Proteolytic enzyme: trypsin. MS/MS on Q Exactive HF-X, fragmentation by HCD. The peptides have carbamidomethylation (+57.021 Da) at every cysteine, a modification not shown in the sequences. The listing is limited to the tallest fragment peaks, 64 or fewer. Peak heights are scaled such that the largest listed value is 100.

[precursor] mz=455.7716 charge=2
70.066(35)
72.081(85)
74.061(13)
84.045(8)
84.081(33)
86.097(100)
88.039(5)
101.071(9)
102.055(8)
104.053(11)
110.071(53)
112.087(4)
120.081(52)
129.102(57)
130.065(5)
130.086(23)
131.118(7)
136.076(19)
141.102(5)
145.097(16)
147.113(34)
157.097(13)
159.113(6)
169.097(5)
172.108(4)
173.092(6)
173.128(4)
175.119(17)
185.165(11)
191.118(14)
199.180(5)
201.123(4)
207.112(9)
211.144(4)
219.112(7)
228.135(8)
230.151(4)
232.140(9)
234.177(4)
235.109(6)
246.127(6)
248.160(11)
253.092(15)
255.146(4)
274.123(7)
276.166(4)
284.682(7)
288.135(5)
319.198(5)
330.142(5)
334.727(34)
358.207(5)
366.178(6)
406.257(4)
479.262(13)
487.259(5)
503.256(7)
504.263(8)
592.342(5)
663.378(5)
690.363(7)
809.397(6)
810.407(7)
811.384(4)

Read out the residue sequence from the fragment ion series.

For precursor m/z 455.7716 and charge 2+: neutral mass 909.529 Da.

y-ion series, C-terminus onward, starting at 19.018 (water plus a proton):
y1 147.113: +128.095 = K
y2 248.160: +101.047 = T
y3 319.198: +71.038 = A
Last y -> MH+ (whole peptide): 591.34 = a gap, left open

b series, N-terminal residue first, counted from a proton (1.007):
b2 253.092: +252.085 = a gap (could be D + H, in either order)
b3 366.178: +113.086 = L/I
b4 479.262: +113.084 = L/I
b5 592.342: +113.080 = L/I
b6 663.378: +71.036 = A
Last b ion to whole peptide (MH+, less water): 229.15 = a gap (could be K + T, in either order)

Combined: [252.085 Da]LLLATK. These steps give only the mass of each gap. L = Leu or Ile.

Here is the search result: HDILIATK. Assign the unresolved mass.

Gap 252.085 -> HD (252.086)
Calculated mass 909.528 Da; observed 909.529 Da.

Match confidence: 99%
Explained peaks: 74.061 (Imm-T), 84.081 (Imm-K-NH3), 86.097 (Imm-L/I), 88.039 (Imm-D), 110.071 (Imm-H), 129.102 (y_1-H2O), 130.086 (y_1-NH3), 147.113 (y_1), 230.151 (y_2-H2O), 248.160 (y_2), 253.092 (b_2), 319.198 (y_3), 366.178 (b_3), 479.262 (b_4), 592.342 (b_5), 663.378 (b_6)